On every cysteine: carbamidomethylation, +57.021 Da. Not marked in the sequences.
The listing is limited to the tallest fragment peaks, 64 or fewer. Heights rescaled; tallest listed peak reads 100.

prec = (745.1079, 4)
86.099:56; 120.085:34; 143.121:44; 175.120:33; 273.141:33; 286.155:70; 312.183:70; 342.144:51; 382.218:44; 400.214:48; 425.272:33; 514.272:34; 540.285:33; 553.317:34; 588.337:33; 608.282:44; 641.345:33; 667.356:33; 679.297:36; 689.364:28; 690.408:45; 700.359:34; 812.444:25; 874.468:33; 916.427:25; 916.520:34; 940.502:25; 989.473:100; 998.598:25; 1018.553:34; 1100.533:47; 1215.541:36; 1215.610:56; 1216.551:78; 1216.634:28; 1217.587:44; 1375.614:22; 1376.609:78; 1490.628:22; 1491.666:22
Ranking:
1) GLDFPAVNWVLQFDCPEDANTYIHR (90%)
PTMs: only the fixed ones; Elemental formula: C135H193N35O40S; Monoisotopic mass: 2976.3865 Da; Matched intensity: 40%; Bond coverage: 10 of 24; Source protein: Probable ATP-dependent RNA helicase DDX10 (DDX10, Q13206); Order taken from the database: G1-V7, N8-F13, P16-E17, A19-N20, Y22-I23
Identified fragments: 175.120 = y_1+; 312.183 = y_2+; 588.337 = y_4+; 689.364 = y_5+; 874.468 = y_7+; 989.473 = y_8+; 608.282 = y_10++; 1375.614 = y_11+; 1490.628 = y_12+; 700.359 = b_7+; 286.155 = y_4-NH3++; 1100.533 = y_9-H2O+; 679.297 = y_11-H2O++; 667.356 = PAVNWV internal; 86.099 = immonium L/I

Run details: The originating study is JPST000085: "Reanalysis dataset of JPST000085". Organism(s): Homo sapiens. Conditions of this sample: strain: 585A1 induced pluripotent stem cell line; material: cells. Digestion enzyme: trypsin. Data were collected on TripleTOF 5600.